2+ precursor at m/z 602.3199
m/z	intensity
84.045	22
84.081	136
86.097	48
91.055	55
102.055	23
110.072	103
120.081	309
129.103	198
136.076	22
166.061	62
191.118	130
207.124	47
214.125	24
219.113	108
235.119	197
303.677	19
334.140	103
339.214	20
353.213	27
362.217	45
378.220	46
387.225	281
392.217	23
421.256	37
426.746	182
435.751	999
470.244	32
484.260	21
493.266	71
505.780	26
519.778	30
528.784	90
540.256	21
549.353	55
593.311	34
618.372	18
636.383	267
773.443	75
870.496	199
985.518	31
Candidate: FADPHSKRVF (99%)
Bonds covered: 9 of 9
Taxon: Homo sapiens
Observed mass: 1202.625 Da
Residues the ladder does not order: none
Annotated peaks: 84.081 [imm(K-NH3)], 110.072 [imm(H)], 120.081 [imm(F)], 191.118 [a2], 207.124 [int PH-CO], 219.113 [b2], 235.119 [int PH], 334.140 [b3], 378.220 [y6-H2O 2+], 387.225 [y6 2+], 421.256 [y3], 426.746 [y7-H2O 2+], 435.751 [y7 2+], 470.244 [b8 2+], 484.260 [y8-H2O 2+], 493.266 [y8 2+], 519.778 [b9 2+], 528.784 [y9 2+], 549.353 [y4], 593.311 [p-H2O 2+], 618.372 [y5-H2O], 636.383 [y5], 773.443 [y6], 870.496 [y7], 985.518 [y8]

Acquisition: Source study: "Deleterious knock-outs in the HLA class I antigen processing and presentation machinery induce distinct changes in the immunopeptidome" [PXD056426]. Sample origin: Homo sapiens. Sample conditions: strain: HAP1; material: cultured cells; extract: HLA class I immunopeptides (W6/32 immunoprecipitation). The peptides were not produced by a protease digestion step. The spectra come from Q Exactive HF, and fragmentation was by HCD.